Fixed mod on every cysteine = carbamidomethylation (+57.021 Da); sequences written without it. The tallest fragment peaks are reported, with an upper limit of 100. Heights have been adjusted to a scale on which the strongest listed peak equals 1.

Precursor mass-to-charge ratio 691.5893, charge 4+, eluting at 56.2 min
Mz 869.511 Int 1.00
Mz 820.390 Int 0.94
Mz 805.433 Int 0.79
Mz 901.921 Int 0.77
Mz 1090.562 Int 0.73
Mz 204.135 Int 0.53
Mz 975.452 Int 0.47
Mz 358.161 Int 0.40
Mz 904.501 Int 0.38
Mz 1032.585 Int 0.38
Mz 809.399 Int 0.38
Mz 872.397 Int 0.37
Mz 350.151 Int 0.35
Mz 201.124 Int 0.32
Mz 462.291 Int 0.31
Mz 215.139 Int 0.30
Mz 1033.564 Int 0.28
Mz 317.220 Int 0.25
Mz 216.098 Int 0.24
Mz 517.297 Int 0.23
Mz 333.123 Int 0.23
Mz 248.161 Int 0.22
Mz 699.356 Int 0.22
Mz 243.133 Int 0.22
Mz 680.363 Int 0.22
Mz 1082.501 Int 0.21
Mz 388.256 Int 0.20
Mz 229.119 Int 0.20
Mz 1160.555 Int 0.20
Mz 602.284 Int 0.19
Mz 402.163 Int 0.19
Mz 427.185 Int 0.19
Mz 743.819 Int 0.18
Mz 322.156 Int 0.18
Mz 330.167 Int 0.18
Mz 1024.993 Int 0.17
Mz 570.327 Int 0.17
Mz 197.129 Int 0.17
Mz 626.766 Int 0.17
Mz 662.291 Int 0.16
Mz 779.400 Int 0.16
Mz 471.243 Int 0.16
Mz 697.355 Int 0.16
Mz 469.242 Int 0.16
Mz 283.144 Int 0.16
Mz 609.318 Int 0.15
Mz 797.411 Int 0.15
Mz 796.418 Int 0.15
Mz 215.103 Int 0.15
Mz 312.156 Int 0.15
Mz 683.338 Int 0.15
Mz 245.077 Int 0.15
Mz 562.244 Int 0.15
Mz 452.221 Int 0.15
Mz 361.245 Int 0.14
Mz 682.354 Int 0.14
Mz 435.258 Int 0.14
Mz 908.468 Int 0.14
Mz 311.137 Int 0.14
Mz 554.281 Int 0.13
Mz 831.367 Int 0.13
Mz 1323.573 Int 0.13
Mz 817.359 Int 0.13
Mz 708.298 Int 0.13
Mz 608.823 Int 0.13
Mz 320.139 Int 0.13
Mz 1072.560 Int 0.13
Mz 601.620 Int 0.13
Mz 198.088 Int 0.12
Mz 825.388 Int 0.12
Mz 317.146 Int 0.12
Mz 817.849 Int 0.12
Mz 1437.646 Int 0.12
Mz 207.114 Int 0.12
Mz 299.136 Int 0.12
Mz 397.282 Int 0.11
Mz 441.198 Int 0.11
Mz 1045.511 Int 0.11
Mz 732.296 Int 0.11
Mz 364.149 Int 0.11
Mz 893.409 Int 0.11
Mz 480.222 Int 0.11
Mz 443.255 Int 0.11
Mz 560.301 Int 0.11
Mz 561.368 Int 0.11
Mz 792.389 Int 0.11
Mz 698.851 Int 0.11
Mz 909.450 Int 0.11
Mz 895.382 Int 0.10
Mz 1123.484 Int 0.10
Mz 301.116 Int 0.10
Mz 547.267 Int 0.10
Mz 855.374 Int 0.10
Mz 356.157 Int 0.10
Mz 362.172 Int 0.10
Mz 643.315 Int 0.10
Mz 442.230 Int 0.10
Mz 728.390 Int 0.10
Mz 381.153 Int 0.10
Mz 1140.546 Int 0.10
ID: LGTNTLDVFYGGEHVDHVEYEAIGK
Match confidence: 0.98
Close rivals: none found
Modifications: none
Theoretical neutral mass: 2762.3188 Da
Measured neutral mass: 2762.328 Da
Stretches of unproven order: L1-L6, G11-E13, H14-V15, G24-K25
Marked peaks:
204.14  y2
299.14  TNT-H2O internal
312.16  TLD-H2O internal
317.15  TNT internal
317.22  y3
330.17  TLD internal
362.17  DVF internal
364.15  YEA internal
381.15  GGEH internal
388.26  y4
469.24  b5-H2O
517.30  y5
547.27  y15 3+
601.62  y16 3+
680.36  y6
697.36  b7-H2O
698.85  y12 2+
792.39  y7-NH3
796.42  b8-H2O
797.41  b8-NH3
809.40  y7
820.39  y15 2+
893.41  y16-NH3 2+
901.92  y16 2+
908.47  y8
975.45  y17 2+
1024.99  y18 2+
1045.51  y9
1082.50  y19 2+
1160.56  y10
Looks chimeric with: IEDITANDLGEVDEVTITK [z=3] - b2 243.13, y2 248.16, b3 358.16, y3 361.25, y4 462.29, b4 471.24, y7 805.43, b8 872.40, y8 904.50, y10 1090.56

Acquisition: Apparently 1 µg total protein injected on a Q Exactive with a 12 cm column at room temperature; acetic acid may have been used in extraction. Enzymatic digestion was performed using trypsin. Fragmentation technique: HCD.